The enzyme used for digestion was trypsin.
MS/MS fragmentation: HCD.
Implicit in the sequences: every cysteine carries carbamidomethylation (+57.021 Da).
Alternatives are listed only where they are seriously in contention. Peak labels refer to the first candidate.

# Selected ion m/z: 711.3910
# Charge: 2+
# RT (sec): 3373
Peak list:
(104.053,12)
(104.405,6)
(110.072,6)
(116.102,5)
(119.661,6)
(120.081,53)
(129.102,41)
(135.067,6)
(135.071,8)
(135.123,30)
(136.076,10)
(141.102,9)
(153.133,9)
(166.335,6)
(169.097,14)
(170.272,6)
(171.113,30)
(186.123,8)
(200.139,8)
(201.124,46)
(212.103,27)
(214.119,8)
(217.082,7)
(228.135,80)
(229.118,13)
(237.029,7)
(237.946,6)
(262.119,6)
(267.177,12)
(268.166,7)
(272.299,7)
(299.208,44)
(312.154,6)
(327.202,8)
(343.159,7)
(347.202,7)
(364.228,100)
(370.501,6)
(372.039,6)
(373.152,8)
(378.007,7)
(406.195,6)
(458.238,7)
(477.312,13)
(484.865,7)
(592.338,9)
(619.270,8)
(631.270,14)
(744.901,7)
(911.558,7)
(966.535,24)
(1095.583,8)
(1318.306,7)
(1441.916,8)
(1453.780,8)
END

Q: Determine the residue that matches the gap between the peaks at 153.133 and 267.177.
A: The spacing comes out at 114.044. That corresponds to asparagine (N), residue mass 114.043.

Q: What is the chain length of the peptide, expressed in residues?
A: Residues: 13.

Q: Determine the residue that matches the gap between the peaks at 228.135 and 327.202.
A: The difference is 99.067, which corresponds to valine (V), residue mass 99.068.

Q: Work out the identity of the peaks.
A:
- y3, 364.228
- b3, 228.135
- F immonium, 120.081
- VE-28 internal, 201.124
- a4, 299.208
- y1-18, 135.123
- b2, 171.113
- PN internal, 212.103
- y8, 966.535
- y4, 477.312
- VE internal, 229.118
- y2, 267.177
- y1, 153.133
- y5, 592.338
- y9, 1095.583
- a3, 200.139
- GGV internal, 214.119
- b4, 327.202
- y3-17, 347.202
- NID internal, 343.159
- FN internal, 262.119

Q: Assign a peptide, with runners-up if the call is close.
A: LGGVEFNIDLPNK(+6.02)
How sure: 0.99

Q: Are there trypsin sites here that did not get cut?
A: None present.

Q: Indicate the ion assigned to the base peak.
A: Identity of m/z 364.228: y3 - the last 3 residues (PNK), charge 1+.

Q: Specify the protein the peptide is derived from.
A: Copper transport protein ATOX1 (Atox1, O08997), residues 26 to 38.

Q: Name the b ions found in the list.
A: b2, b3 and b4.